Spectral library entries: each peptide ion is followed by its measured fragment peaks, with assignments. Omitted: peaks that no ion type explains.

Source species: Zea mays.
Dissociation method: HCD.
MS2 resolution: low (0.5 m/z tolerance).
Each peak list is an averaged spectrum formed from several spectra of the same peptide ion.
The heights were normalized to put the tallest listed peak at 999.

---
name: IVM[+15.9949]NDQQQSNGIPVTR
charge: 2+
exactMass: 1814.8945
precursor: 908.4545
peaks:
- {productMz: 175.03, h: 75, ann: "y1+"}
- {productMz: 185.22, h: 55, ann: "a2+"}
- {productMz: 213.24, h: 27, ann: "b2+"}
- {productMz: 259.20, h: 22, ann: "y2-NH3+"}
- {productMz: 276.14, h: 83, ann: "y2+"}
- {productMz: 360.14, h: 92, ann: "b3+"}
- {productMz: 375.23, h: 25, ann: "y3+"}
- {productMz: 454.41, h: 25, ann: "y4-H2O+"}
- {productMz: 455.33, h: 42, ann: "y4-NH3+"}
- {productMz: 472.32, h: 999, ann: "y4+"}
- {productMz: 473.35, h: 186, ann: "y4+ iso1"}
- {productMz: 585.36, h: 31, ann: "y5+"}
- {productMz: 589.40, h: 26, ann: "b5+"}
- {productMz: 642.42, h: 87, ann: "y6+"}
- {productMz: 643.35, h: 39, ann: "y6+ iso1"}
- {productMz: 717.44, h: 23, ann: "b6+"}
- {productMz: 756.47, h: 62, ann: "y7+"}
- {productMz: 825.50, h: 22, ann: "y8-H2O+"}
- {productMz: 843.53, h: 199, ann: "y8+"}
- {productMz: 971.57, h: 98, ann: "y9+"}
- {productMz: 972.57, h: 58, ann: "y9+ iso1"}
- {productMz: 1082.66, h: 68, ann: "y10-NH3+"}
- {productMz: 1099.72, h: 131, ann: "y10+"}
- {productMz: 1100.74, h: 68, ann: "y10+ iso1"}
- {productMz: 1210.69, h: 35, ann: "y11-NH3+"}
- {productMz: 1211.63, h: 29, ann: "y11-NH3+ iso1"}
- {productMz: 1227.74, h: 50, ann: "y11+"}
- {productMz: 1228.75, h: 37, ann: "y11+ iso1"}
- {productMz: 1327.70, h: 32, ann: "b12-NH3+"}
- {productMz: 1342.77, h: 55, ann: "y12+"}
- {productMz: 1343.70, h: 42, ann: "y12+ iso1"}
- {productMz: 1439.74, h: 29, ann: "y13-NH3+"}
- {productMz: 1456.87, h: 93, ann: "y13+"}
- {productMz: 1457.94, h: 38, ann: "y13+ iso1"}
Estimated confidence: 0.99

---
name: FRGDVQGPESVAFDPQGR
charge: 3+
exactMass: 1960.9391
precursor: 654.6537
peaks:
- {productMz: 175.13, h: 44, ann: "y1+"}
- {productMz: 229.25, h: 39, ann: "y4++"}
- {productMz: 232.27, h: 25, ann: "y2+"}
- {productMz: 360.35, h: 18, ann: "y3+"}
- {productMz: 429.38, h: 32, ann: "b8++"}
- {productMz: 439.31, h: 37, ann: "y4-H2O+"}
- {productMz: 440.30, h: 52, ann: "y4-NH3+"}
- {productMz: 457.34, h: 999, ann: "y4+"}
- {productMz: 476.36, h: 99, ann: "b4+"}
- {productMz: 528.52, h: 136, ann: "b10-H2O++"}
- {productMz: 537.34, h: 47, ann: "b10++"}
- {productMz: 572.40, h: 142, ann: "y5+"}
- {productMz: 573.38, h: 31, ann: "y5+ iso1"}
- {productMz: 575.40, h: 83, ann: "b5+"}
- {productMz: 576.37, h: 22, ann: "b5+ iso1"}
- {productMz: 694.48, h: 42, ann: "y13++"}
- {productMz: 703.49, h: 330, ann: "b6+"}
- {productMz: 704.49, h: 100, ann: "b6+ iso1"}
- {productMz: 719.44, h: 307, ann: "y6+"}
- {productMz: 720.44, h: 90, ann: "y6+ iso1"}
- {productMz: 743.46, h: 63, ann: "b7-NH3+"}
- {productMz: 744.47, h: 20, ann: "b7-NH3+ iso1"}
- {productMz: 760.51, h: 333, ann: "b7+"}
- {productMz: 761.47, h: 103, ann: "b7+ iso1"}
- {productMz: 773.51, h: 22, ann: "y7-NH3+"}
- {productMz: 790.53, h: 559, ann: "y7+"}
- {productMz: 791.49, h: 179, ann: "y7+ iso1"}
- {productMz: 871.55, h: 26, ann: "y8-H2O+"}
- {productMz: 889.57, h: 93, ann: "y8+"}
- {productMz: 890.56, h: 32, ann: "y8+ iso1"}
- {productMz: 894.57, h: 50, ann: "b17++"}
- {productMz: 976.62, h: 108, ann: "y9+"}
- {productMz: 977.62, h: 45, ann: "y9+ iso1"}
- {productMz: 986.56, h: 90, ann: "b9+"}
- {productMz: 987.53, h: 38, ann: "b9+ iso1"}
- {productMz: 1055.58, h: 167, ann: "b10-H2O+"}
- {productMz: 1056.58, h: 87, ann: "b10-H2O+ iso1"}
- {productMz: 1073.63, h: 92, ann: "b10+"}
- {productMz: 1074.58, h: 52, ann: "b10+ iso1"}
- {productMz: 1105.61, h: 20, ann: "y10+"}
- {productMz: 1172.63, h: 35, ann: "b11+"}
- {productMz: 1243.68, h: 30, ann: "b12+"}
- {productMz: 1244.67, h: 19, ann: "b12+ iso1"}
Estimated confidence: 0.99

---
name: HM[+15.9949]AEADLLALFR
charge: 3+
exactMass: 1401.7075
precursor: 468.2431
peaks:
- {productMz: 157.07, h: 108, ann: "y1-H2O+"}
- {productMz: 175.12, h: 251, ann: "y1+"}
- {productMz: 285.14, h: 131, ann: "b2+"}
- {productMz: 305.19, h: 162, ann: "y2-NH3+"}
- {productMz: 322.25, h: 204, ann: "y2+"}
- {productMz: 356.18, h: 58, ann: "b3+"}
- {productMz: 392.96, h: 20, ann: "b7++"}
- {productMz: 418.31, h: 45, ann: "y3-NH3+"}
- {productMz: 419.26, h: 17, ann: "y3-NH3+ iso1"}
- {productMz: 435.35, h: 352, ann: "y3+"}
- {productMz: 436.44, h: 48, ann: "y3+ iso1"}
- {productMz: 485.24, h: 142, ann: "b4+"}
- {productMz: 486.40, h: 21, ann: "b4+ iso1"}
- {productMz: 489.35, h: 36, ann: "y4-NH3+"}
- {productMz: 506.39, h: 999, ann: "y4+"}
- {productMz: 507.38, h: 172, ann: "y4+ iso1"}
- {productMz: 556.30, h: 62, ann: "b5+"}
- {productMz: 557.37, h: 15, ann: "b5+ iso1"}
- {productMz: 619.46, h: 366, ann: "y5+"}
- {productMz: 620.48, h: 88, ann: "y5+ iso1"}
- {productMz: 653.32, h: 36, ann: "b6-H2O+"}
- {productMz: 654.39, h: 12, ann: "b6-H2O+ iso1"}
- {productMz: 671.32, h: 566, ann: "b6+"}
- {productMz: 672.38, h: 129, ann: "b6+ iso1"}
- {productMz: 756.40, h: 112, ann: "a7+"}
- {productMz: 784.42, h: 370, ann: "b7+"}
- {productMz: 785.38, h: 84, ann: "b7+ iso1"}
Estimated confidence: 0.99

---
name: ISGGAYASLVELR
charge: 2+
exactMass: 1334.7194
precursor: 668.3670
peaks:
- {productMz: 136.02, h: 595, ann: "imm. Y"}
- {productMz: 173.19, h: 299, ann: "a2+"}
- {productMz: 175.17, h: 293, ann: "y1+"}
- {productMz: 183.17, h: 110, ann: "b2-H2O+"}
- {productMz: 201.20, h: 287, ann: "b2+"}
- {productMz: 240.20, h: 84, ann: "b3-H2O+"}
- {productMz: 258.27, h: 69, ann: "b3+"}
- {productMz: 288.23, h: 358, ann: "y2+"}
- {productMz: 386.27, h: 88, ann: "b5+"}
- {productMz: 417.32, h: 183, ann: "y3+"}
- {productMz: 502.39, h: 77, ann: "y9-H2O++"}
- {productMz: 516.42, h: 215, ann: "y4+"}
- {productMz: 549.34, h: 73, ann: "b6+"}
- {productMz: 559.39, h: 66, ann: "y11-H2O++"}
- {productMz: 629.52, h: 185, ann: "y5+"}
- {productMz: 716.54, h: 773, ann: "y6+"}
- {productMz: 717.55, h: 189, ann: "y6+ iso1"}
- {productMz: 787.57, h: 999, ann: "y7+"}
- {productMz: 788.58, h: 282, ann: "y7+ iso1"}
- {productMz: 950.62, h: 904, ann: "y8+"}
- {productMz: 951.59, h: 319, ann: "y8+ iso1"}
- {productMz: 1021.66, h: 224, ann: "y9+"}
- {productMz: 1022.65, h: 70, ann: "y9+ iso1"}
- {productMz: 1078.67, h: 179, ann: "y10+"}
- {productMz: 1079.66, h: 81, ann: "y10+ iso1"}
- {productMz: 1135.66, h: 673, ann: "y11+"}
- {productMz: 1136.68, h: 284, ann: "y11+ iso1"}
- {productMz: 1222.77, h: 541, ann: "y12+"}
- {productMz: 1223.76, h: 220, ann: "y12+ iso1"}
Estimated confidence: 0.99